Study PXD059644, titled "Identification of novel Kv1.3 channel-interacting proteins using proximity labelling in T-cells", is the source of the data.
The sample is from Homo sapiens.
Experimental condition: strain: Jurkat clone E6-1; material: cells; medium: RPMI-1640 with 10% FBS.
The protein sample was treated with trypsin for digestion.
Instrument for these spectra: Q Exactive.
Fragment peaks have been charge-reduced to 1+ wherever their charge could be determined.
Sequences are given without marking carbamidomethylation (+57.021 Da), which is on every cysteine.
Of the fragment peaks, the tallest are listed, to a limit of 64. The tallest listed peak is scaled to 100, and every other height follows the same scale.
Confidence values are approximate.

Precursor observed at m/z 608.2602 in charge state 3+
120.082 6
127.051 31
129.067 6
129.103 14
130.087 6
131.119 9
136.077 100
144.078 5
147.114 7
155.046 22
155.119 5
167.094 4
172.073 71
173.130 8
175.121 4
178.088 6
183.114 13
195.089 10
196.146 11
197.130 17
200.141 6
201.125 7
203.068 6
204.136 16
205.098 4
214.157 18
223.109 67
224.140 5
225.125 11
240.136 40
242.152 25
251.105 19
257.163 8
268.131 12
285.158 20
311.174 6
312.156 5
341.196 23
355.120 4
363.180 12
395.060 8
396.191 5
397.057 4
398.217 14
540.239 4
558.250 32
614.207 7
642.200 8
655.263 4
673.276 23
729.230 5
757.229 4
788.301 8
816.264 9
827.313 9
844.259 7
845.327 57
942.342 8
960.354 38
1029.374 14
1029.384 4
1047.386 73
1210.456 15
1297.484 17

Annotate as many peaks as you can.
imm Y	136.08
y10+	1047.39
b2+	172.07
SY-CO internal	223.11
y8+	845.33
y9+	960.35
y5+	558.25
IQ internal	242.15
y6+	673.28
y3+	341.20
b2-NH3+	155.05
b3+	285.16
SY internal	251.11
IQ-CO internal	214.16
y12+	1297.48
y2+	204.14
y11+	1210.46
y1-H2O+	129.10
y4+	398.22
y10-H2O+	1029.37
LS-H2O internal	183.11
b3-NH3+	268.13
GH internal	195.09
y8-H2O+	827.31
y7+	788.30
y9-H2O+	942.34
a3+	257.16
LS-CO internal	173.13
y1+	147.11
LS internal	201.13
SD internal	203.07
y1-NH3+	130.09
b4-NH3+	396.19
a2+	144.08
CGH internal	355.12
GH-CO internal	167.09
y6-H2O+	655.26

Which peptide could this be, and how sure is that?
GNIQLSYSDGDDCGHGK
Confidence in the match: 99%